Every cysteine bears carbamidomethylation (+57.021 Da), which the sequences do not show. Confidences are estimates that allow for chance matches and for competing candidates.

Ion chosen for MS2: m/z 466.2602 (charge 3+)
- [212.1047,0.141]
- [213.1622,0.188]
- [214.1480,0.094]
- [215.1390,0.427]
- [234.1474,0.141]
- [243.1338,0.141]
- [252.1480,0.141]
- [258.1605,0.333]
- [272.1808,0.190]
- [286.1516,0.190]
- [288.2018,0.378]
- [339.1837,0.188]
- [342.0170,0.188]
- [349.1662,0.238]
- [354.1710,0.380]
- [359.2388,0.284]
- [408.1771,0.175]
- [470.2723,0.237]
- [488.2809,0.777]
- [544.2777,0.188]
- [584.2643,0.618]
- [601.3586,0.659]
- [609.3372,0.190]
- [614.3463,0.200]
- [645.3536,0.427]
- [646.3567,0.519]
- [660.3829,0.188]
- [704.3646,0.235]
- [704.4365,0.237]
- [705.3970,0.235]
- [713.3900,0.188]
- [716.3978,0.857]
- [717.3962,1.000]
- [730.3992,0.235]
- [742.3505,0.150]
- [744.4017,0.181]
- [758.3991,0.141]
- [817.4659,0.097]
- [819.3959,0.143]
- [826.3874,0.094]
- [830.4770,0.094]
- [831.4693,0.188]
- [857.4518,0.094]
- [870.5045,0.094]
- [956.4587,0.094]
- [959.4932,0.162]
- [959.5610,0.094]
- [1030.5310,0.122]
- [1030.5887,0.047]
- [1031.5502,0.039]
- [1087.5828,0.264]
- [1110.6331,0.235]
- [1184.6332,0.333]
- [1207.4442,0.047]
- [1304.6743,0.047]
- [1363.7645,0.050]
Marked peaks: 213.1622 (b2+); 359.2388 (y3+); 470.2723 (y4-H2O+); 488.2809 (y4+); 601.3586 (y5+); 713.3900 (y6-NH3+); 730.3992 (y6+); 831.4693 (y7+); 1087.5828 (y11+); 1184.6332 (y12+)
Best candidate: LVPGAGATEIELAR (0.90)
Elemental formula: C61H105N17O20; Calculated monoisotopic mass: 1395.7722 Da; Share of listed intensity explained: 25%; Cleavages seen: 7 of 13; Residues the ladder does not order: L1-V2, G4-A7, L12-R14

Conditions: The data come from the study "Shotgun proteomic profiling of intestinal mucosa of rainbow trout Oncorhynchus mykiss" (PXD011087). Species sampled: Oncorhynchus mykiss. Experimental condition: material: posterior intestinal mucosa; treatment: Yersinia ruckeri biotype 2 (A7959-11) bath exposure; time: 3 days post exposure; extract: FASP tryptic digest. Enzyme: trypsin. Instrument | TripleTOF 5600.